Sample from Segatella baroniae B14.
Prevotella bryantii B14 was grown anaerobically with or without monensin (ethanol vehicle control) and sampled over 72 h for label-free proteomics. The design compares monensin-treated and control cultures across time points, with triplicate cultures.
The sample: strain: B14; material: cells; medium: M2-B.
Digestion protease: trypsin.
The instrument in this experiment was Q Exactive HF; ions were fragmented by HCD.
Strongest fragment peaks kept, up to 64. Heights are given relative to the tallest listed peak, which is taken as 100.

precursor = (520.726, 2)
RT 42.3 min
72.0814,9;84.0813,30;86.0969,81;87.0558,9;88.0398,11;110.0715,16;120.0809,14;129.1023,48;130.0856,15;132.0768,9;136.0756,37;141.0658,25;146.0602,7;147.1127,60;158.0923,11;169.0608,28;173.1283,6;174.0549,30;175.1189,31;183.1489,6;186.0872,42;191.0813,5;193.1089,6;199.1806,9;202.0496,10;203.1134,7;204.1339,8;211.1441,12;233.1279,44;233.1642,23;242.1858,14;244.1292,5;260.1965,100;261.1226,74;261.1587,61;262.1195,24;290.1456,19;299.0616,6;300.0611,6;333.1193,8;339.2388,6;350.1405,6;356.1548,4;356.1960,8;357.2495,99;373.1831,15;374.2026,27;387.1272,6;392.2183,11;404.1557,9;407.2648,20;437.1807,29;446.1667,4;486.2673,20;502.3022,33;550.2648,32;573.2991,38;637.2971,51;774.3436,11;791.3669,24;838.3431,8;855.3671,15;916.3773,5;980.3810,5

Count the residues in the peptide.
8 residues in total.

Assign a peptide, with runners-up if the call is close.
ANW[Dioxidation]SLM[Oxidation]DR (0.90)

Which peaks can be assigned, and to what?
Imm-L/I at 86.0969 | Imm-N at 87.0558 | Imm-D at 88.0398 | a_2 at 158.0923 | b_2-NH3 at 169.0608 | y_1 at 175.1189 | b_2 at 186.0872 | y_2 at 290.1456 | y_3-CH4SO at 373.1831 | b_3-NH3 at 387.1272 | b_3 at 404.1557 | y_3 at 437.1807 | y_4-CH4SO at 486.2673 | y_4 at 550.2648 | y_5-CH4SO at 573.2991 | y_5 at 637.2971 | y_6-CH4SO at 791.3669 | y_6-NH3 at 838.3431 | y_6 at 855.3671